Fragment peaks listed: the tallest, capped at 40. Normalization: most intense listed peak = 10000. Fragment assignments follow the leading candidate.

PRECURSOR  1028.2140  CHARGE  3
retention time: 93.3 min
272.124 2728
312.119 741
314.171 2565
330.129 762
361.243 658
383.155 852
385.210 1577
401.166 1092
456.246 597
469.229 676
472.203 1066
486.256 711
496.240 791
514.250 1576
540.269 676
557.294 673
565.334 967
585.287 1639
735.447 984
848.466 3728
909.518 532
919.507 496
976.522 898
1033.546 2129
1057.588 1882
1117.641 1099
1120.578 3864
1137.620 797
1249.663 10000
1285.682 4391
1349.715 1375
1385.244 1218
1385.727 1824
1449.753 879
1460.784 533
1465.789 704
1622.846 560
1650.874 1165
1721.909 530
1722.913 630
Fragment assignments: 272.124 is int(AEA), 312.119 is int(EAE-H2O), 314.171 is b3+, 330.129 is int(EAE), 361.243 is y3+, 385.210 is b4+, 401.166 is int(AEAE), 456.246 is int(VEVQ), 486.256 is a5+, 496.240 is b5-H2O+, 514.250 is b5+, 557.294 is a6+, 565.334 is y5+, 585.287 is b6+, 848.466 is y7+, 919.507 is y8+, 976.522 is y9+, 1033.546 is y10+, 1057.588 is y20++, 1120.578 is y11+, 1249.663 is y24++, 1349.715 is y26++, 1385.244 is y27++, 1449.753 is y28++, 1460.784 is y14+, 1622.846 is b16+, 1721.909 is b17+, 1722.913 is b17+ isotope
Ranked matches: {"LAEAEAPATDGVRLVEVQLSGGAPWGFTLK": "confident"}
Mods: none
Precursor error: +2.2 ppm
Bond coverage: 15 of 29
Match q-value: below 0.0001

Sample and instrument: The sample originates from Mus musculus. Recorded for this sample: material: nuclear extract; extract: GFP-trap immunoprecipitate. The sample was digested using trypsin. Instrument: Q Exactive HF-X; fragmentation: HCD.